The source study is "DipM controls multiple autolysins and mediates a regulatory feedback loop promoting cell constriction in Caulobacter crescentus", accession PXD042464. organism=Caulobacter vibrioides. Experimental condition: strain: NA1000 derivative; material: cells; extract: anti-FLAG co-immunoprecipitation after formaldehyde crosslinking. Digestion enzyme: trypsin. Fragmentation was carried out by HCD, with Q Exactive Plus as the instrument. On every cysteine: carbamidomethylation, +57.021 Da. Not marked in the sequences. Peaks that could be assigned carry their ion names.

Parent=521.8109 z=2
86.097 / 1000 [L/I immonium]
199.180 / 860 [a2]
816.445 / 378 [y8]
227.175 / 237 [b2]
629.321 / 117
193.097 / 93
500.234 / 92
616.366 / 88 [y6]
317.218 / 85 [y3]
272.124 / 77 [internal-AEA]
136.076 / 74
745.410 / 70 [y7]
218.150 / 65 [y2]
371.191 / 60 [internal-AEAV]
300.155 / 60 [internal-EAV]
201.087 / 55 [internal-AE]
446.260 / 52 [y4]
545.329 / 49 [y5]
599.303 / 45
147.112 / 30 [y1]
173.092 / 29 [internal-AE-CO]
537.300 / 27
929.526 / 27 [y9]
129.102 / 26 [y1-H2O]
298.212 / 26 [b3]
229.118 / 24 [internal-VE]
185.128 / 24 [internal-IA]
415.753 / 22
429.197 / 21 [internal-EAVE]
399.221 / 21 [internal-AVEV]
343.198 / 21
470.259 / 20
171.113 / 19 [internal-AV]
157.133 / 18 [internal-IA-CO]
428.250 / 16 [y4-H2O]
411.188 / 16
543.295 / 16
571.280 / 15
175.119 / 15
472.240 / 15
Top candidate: LIAEAVEVAK, 0.99
Precursor error: +0.2 ppm
Share of listed intensity explained: 85%
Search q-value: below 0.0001
Source protein: beta-glucosidase (CCNA_03149, A0A0H3CBJ4)
Position in protein: 537-546
Species: Caulobacter vibrioides
Precursor neutral mass: 1041.607 Da